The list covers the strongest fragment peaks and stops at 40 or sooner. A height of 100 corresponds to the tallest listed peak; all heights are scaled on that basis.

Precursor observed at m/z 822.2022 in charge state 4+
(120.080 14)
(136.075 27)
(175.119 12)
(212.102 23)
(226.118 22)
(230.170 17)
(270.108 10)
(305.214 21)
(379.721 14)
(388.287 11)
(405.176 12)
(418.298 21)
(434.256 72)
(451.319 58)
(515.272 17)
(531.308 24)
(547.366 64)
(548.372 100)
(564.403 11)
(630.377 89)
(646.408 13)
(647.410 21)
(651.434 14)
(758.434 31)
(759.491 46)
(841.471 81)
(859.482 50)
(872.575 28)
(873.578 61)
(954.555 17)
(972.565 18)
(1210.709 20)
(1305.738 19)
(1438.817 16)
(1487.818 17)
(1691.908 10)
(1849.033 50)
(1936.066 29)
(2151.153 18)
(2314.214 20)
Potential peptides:
  [+304.2071]-EPVQTLYSQSPALELDK[+304.2071]FLEDVR (confidence 99%)
Modifications: a TMTpro tag on the N-terminus and a TMTpro tag on K17; Chemical formula: C136[13C]14H239N31[15N]4O46; Precursor error: +0.2 ppm; Matched intensity: 50%; Backbone bonds with an ion: 12 of 22; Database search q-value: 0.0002; Source protein: Nuclear receptor-binding protein (Nrbp1, Q99J45); Protein positions: 376-398; Residues the ladder does not order: S8-Q9, P11-E14, L15-D16, K17-V22
Fragment matches:
m/z 120.080: Imm-F
m/z 136.075: Imm-Y
m/z 175.119: y1
m/z 305.214: tag ion
m/z 434.256: b1
m/z 531.308: b2
m/z 630.377: b3
m/z 758.434: b4
m/z 841.471: b5-H2O
m/z 859.482: b5
m/z 954.555: b6-H2O
m/z 972.565: b6
m/z 1210.709: y7
m/z 1438.817: y9
m/z 1849.033: y13
m/z 1936.066: y14
m/z 2151.153: y16
m/z 2314.214: y17

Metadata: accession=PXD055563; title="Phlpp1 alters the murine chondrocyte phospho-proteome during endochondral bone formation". Sample origin: Mus musculus. Experimental condition: material: chondrocytes; extract: total protein (unenriched); fraction: 03. Peptides were produced with trypsin as the protease. The mass spectrometer used for acquisition was Orbitrap Fusion Lumos.